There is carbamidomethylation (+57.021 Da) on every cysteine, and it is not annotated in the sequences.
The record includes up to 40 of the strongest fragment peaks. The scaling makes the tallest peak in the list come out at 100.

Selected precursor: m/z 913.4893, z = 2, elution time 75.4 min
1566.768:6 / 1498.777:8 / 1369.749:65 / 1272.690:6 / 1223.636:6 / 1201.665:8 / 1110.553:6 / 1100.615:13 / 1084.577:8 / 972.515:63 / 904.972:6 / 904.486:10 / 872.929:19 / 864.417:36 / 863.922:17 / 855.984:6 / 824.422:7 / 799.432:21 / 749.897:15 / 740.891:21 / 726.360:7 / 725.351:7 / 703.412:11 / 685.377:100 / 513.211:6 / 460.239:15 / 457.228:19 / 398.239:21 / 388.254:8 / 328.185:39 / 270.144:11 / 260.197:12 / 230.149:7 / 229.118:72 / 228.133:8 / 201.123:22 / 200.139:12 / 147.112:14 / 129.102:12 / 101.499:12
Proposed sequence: DIVEPATKPGDLAMGAIK
P(correct): 99%
PTMs: none | Chemical formula: C80H136N20O26S | Intensity explained: 79% | Bond coverage: 12 of 17 | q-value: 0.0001 | Protein's organism: Marchantia polymorpha | Neutral mass: 1824.964 Da | Order not shown by the fragments: P9-D11, L12-M14, G15-A16
Ions assigned:
| m/z | ion |
|---|---|
| 129.102 | y1-H2O |
| 147.112 | y1 |
| 201.123 | a2 |
| 229.118 | b2 |
| 230.149 | internal TK |
| 260.197 | y2 |
| 270.144 | internal PAT |
| 328.185 | b3 |
| 388.254 | y4 |
| 398.239 | internal PATK |
| 457.228 | b4 |
| 685.377 | y14²⁺ |
| 703.412 | y7 |
| 726.360 | b7 |
| 740.891 | y15-H2O²⁺ |
| 749.897 | y15²⁺ |
| 799.432 | y16²⁺ |
| 855.984 | y17²⁺ |
| 904.486 | precursor-H2O²⁺ |
| 904.972 | precursor-NH3²⁺ |
| 972.515 | y10 |
| 1100.615 | y11 |
| 1201.665 | y12 |
| 1272.690 | y13 |
| 1369.749 | y14 |
| 1498.777 | y15 |
| 1566.768 | b16 |

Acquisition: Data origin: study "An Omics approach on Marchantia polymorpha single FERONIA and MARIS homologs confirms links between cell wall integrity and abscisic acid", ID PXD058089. organism=Marchantia polymorpha. Sample conditions: run type: fraction series; material: thallus with rhizoids; pooled conditions: Tak-1, Tak-2, Mpfer-1, Mpmri-1; extract: strong cation exchange fractionation; fraction: SCX fraction 5. Proteolytic enzyme: trypsin. Instrument and fragmentation method: Q Exactive Plus, HCD.